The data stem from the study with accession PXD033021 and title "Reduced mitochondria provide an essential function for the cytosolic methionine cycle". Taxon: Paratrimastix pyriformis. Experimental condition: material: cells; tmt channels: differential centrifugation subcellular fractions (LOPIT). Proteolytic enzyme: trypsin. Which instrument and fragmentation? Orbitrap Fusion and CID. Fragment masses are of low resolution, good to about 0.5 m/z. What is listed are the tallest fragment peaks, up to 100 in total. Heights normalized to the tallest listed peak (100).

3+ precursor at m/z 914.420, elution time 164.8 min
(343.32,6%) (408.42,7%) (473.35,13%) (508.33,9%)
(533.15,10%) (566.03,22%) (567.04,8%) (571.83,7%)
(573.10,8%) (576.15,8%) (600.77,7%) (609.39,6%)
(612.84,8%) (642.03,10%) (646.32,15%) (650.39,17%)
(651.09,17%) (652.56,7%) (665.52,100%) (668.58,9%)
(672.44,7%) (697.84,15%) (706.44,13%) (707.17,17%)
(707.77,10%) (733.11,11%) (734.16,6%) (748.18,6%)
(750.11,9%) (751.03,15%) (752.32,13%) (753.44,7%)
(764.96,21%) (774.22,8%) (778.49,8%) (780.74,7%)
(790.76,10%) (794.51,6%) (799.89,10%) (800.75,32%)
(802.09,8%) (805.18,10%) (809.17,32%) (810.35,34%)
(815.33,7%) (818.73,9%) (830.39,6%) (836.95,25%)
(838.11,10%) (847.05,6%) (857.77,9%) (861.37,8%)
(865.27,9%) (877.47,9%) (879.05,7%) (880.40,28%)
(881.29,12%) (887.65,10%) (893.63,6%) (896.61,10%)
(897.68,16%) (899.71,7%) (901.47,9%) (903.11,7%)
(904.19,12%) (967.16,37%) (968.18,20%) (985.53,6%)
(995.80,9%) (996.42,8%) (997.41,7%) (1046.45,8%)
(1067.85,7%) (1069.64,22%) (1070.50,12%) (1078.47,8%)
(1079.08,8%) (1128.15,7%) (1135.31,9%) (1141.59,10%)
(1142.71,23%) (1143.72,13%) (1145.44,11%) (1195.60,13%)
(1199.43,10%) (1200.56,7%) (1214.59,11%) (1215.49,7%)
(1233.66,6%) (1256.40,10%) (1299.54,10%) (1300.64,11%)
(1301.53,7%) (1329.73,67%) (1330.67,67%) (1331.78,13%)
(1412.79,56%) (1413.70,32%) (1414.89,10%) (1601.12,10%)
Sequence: (+229.16)-GPDFSFSN(+0.98)C(+57.02)GLPYFIGGEFEDR
Confidence: fair, 75%
Also possible: -
What each peak is: y4 566.03 | y4 iso1 567.04 | b4 646.32 | y11^2 665.52 | b11-18^2 697.84 | b11^2 707.17 | y6 752.32 | y6 iso1 753.44 | y7 809.17 | y14^2 830.39 | b13^2 836.95 | y15-18^2 879.05 | b6 880.40 | b6 iso1 881.29 | b14-18^2 901.47 | b15^2 967.16 | b16^2 or y17-18^2 995.80 | y9 1069.64 | y9 iso1 1070.50 | y10-18 or a9 1214.59 | b10 1299.54 | y11 1329.73 | y11 iso1 1330.67 | b11 1412.79 | b11 iso1 1413.70